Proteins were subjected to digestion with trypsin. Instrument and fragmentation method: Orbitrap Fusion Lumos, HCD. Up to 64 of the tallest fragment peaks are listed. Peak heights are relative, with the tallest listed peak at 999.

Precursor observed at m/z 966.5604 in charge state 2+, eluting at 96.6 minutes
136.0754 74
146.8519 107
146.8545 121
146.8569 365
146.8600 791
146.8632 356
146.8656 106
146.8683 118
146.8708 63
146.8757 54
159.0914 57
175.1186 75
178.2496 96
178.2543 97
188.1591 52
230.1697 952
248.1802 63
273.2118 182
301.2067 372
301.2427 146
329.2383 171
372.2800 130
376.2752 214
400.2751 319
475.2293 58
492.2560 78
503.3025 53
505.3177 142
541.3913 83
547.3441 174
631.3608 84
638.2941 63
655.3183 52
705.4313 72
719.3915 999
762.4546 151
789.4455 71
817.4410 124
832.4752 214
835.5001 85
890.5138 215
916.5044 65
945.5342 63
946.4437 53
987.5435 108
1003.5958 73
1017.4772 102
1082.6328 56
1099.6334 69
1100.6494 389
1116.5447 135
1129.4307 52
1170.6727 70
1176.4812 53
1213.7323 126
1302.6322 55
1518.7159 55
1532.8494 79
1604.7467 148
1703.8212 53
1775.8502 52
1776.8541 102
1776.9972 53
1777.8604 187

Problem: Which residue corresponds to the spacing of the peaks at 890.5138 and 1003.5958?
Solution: The spacing of 113.0820 matches leucine or isoleucine (L/I), whose residue mass is 113.0841.

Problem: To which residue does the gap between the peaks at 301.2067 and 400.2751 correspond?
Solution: The spacing comes out at 99.0684. That corresponds to valine (V), residue mass 99.0684.

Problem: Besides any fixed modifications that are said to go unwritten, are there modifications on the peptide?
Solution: Yes. Modification entry: a TMT 6/10/11-plex tag on the N-terminus and a TMT 6/10/11-plex tag on K15.

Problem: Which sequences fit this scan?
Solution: [+229.1629]-AVFGDLPLGAGTVEK[+229.1629] 0.99

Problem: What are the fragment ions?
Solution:
mz,ion
376.28,y1+ +K[+229.1629]
505.32,y2+ +E
705.43,y4+ +TV
762.45,y5+ +G
890.51,y7+ +GA
1003.60,y8+ +L
1100.65,y9+ +P
1213.73,y10+ +L
1532.85,y13+ +FGD
301.21,b1+ +[+229.1629]-A
400.28,b2+ +V
547.34,b3+ +F
719.39,b5+ +GD
832.48,b6+ +L
1099.63,b9+ +PLG
1170.67,b10+ +A
1082.63,y9-H2O+
273.21,a1+
372.28,a2+
230.17,cleaved tag
Likely also present: [+229.1629]-VSSGAWVAYQYPGYR (2+), giving y1+ 175.12, y4+ 492.26, b3+ 503.30, b5+ 631.36, y5+ 655.32, b6+ 817.44, b7+ 916.50, y7+ 946.44, b8+ 987.54, y8+ 1017.48, y9+ 1116.54, y10+ 1302.63, y14+ 1604.75